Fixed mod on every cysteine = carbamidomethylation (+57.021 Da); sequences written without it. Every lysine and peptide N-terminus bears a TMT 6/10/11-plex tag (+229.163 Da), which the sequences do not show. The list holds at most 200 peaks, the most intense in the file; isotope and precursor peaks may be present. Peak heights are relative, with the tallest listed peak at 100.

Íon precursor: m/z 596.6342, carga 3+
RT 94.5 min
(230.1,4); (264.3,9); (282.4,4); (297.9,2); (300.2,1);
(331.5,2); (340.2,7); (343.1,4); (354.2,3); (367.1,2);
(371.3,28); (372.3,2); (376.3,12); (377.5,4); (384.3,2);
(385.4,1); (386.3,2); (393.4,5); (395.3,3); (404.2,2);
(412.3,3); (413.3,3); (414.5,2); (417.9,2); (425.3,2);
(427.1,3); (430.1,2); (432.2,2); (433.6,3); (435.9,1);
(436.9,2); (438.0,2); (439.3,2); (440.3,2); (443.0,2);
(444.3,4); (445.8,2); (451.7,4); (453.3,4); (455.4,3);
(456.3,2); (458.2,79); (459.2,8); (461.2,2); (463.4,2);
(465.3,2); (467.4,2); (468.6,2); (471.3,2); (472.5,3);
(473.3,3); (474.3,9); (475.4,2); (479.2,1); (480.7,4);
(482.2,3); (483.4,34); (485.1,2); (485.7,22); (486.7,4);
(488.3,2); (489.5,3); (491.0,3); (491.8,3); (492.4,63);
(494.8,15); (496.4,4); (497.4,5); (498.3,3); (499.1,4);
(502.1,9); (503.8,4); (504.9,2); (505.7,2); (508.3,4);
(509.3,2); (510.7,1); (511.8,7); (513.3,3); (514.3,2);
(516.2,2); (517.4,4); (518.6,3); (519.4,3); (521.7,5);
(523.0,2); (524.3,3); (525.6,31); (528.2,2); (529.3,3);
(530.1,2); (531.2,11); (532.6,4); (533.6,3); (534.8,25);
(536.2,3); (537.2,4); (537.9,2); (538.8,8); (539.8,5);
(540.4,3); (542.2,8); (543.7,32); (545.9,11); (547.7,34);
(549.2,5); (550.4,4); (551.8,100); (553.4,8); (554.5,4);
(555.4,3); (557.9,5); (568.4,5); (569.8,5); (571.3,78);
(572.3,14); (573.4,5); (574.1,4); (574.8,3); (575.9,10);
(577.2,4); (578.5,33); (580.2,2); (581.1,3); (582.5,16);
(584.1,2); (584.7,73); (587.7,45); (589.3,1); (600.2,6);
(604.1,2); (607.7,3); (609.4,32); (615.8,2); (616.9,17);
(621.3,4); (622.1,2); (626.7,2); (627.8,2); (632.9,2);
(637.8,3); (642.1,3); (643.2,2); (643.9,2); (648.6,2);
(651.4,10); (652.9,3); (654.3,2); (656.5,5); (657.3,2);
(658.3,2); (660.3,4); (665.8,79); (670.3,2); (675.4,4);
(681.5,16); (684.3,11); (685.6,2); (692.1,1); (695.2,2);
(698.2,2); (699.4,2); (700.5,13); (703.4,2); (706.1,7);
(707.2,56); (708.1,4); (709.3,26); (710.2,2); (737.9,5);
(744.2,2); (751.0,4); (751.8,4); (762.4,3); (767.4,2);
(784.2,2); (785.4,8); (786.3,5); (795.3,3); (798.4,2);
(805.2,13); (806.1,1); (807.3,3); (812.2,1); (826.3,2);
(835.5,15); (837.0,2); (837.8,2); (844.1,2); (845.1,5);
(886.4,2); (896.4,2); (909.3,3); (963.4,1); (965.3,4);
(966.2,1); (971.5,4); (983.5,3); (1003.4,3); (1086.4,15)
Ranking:
  S[Phospho]QS[Phospho]LPTTLLSPVR, 0.98
Molecular formula: C69[13C]4H129N18[15N]O28P2 | Theoretical neutral mass: 1786.8834 Da | Error: -1.5 ppm | Intensity explained: 38% | Cleavages seen: 6 of 12 | Species: Homo sapiens | Measured neutral mass: 1786.881 Da | Residues whose order the peaks leave open: S1-L4, P5-T6, P11-R13
Fragment matches: y3 = 371.3 | y3 iso1 = 372.3 | y4 = 458.2 | y4 iso1 = 459.2 | y9^2 = 492.4 | b6^2 = 502.1 | b7-H2O^2 = 543.7 | y5 = 571.3 | y5 iso1 = 572.3 | b8^2 = 609.4 | b9-H3PO4^2 = 616.9 | b9^2 = 665.8 | y6 = 684.3 | b10-H2O^2 = 700.5 | b4-H3PO4 = 707.2 | b4-H3PO4 iso1 = 708.1 | b10^2 or b11-H3PO4^2 = 709.3 | y7 = 785.4 | y7 iso1 = 786.3 | b4 = 805.2 | b4 iso1 = 806.1 | b6 = 1003.4 | b7-H2O = 1086.4

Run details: The sample originates from Homo sapiens. Sample conditions: strain: HEK293T; material: cells; extract: phosphopeptide enrichment (Fe-NTA); fraction: 5. Digest: trypsin. MS instrument: Orbitrap Fusion Lumos | fragmentation: CID. Low-resolution MS/MS; allow 0.5 m/z on fragment masses.